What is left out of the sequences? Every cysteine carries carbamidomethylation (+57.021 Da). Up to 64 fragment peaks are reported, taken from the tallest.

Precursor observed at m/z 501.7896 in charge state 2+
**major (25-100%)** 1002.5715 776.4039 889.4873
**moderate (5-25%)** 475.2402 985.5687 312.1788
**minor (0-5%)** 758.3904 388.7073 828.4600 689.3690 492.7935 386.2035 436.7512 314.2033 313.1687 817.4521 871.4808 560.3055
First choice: ILSK[hydroxyisobutyryl]YHR
Est. probability: 0.90
Elemental formula: C46H75N13O12 | Theoretical neutral mass: 1001.5658 Da | Precursor error: -1.2 ppm | Bonds covered: 6 of 6 | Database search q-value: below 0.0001 | From protein: Phosphatidate cytidylyltransferase 2 (Cds2, Q99L43) | Position in protein: 160-166 | Protein's organism: Mus musculus | Stretches of unproven order: none
Fragment annotation:
312.1788 → y2
314.2033 → b3
388.7073 → y5^2+
475.2402 → y3
689.3690 → y4
758.3904 → y5-18
776.4039 → y5
828.4600 → b6
871.4808 → y6-18
889.4873 → y6
1002.5715 → precursor

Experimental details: Origin (species): Mus musculus. The sample was digested using trypsin. Instrument used: timsTOF Pro. Fragments with a clear isotope pattern were recalculated as singly charged ions.